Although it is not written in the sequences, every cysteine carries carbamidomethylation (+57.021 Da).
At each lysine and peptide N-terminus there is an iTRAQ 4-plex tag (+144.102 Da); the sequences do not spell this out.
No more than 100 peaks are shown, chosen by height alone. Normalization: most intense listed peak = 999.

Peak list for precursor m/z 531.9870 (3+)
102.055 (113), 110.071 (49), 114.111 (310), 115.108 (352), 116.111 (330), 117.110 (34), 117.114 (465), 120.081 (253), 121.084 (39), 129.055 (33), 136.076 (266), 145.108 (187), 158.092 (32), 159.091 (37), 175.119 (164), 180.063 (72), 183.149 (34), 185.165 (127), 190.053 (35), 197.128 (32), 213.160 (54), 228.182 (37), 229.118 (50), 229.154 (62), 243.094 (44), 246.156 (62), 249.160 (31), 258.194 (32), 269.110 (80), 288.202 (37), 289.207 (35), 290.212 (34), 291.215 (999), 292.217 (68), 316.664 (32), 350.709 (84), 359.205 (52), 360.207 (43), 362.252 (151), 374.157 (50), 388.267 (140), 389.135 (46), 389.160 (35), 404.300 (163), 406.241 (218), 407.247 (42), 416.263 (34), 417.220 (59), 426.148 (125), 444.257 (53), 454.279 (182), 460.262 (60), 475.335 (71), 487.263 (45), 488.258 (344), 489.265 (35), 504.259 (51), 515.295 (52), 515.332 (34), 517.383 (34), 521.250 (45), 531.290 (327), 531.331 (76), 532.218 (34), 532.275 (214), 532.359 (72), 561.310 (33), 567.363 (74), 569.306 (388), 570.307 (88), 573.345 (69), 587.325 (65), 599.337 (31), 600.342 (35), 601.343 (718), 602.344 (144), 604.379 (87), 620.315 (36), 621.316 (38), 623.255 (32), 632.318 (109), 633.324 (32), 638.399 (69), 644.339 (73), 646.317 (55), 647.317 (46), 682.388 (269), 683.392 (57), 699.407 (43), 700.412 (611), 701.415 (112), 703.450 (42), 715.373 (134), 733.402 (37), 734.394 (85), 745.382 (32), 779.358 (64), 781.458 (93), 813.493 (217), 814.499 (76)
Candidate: GTGGALVLVLYDK, 99%
Molecular formula: C68[13C]6H124N16[15N]2O20; Monoisotopic mass: 1592.9381 Da; Precursor mass error: +0.7 ppm; Intensity explained: 58%; Backbone bonds with an ion: 9 of 12; Taxon: Mus musculus; Precursor neutral mass: 1592.939 Da
Fragment assignments:
| m/z | ion |
|---|---|
| 291.215 | y1 |
| 601.343 | b6 |
| 700.412 | b7 |
| 117.114 | tag reporter |
| 569.306 | y3 |
| 115.108 | tag reporter |
| 488.258 | b5 |
| 116.111 | tag reporter |
| 114.111 | tag reporter |
| 682.388 | y4 |
| 136.076 | imm. Y |
| 406.241 | y2 |
| 813.493 | b8 |
| 145.108 | whole tag |
| 602.344 | b6 iso1 |
| 185.165 | internal-LV-CO |
| 701.415 | b7 iso1 |
| 781.458 | y5 |
| 570.307 | y3 iso1 |
| 814.499 | b8 iso1 |
| 573.345 | a6 |
| 292.217 | y1 iso1 |
| 460.262 | a5 |
| 417.220 | b4 |
| 683.392 | y4 iso1 |
| 213.160 | internal-LV |
| 407.247 | y2 iso1 |
| 489.265 | b5 iso1 |
| 117.110 | tag reporter |

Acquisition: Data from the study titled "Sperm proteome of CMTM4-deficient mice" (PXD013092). The specimen is from Mus musculus. The sample: material: sperm; itraq mix: Cmtm4 knockout and wild type. Proteins were subjected to digestion with trypsin. The measurements were made on Q Exactive.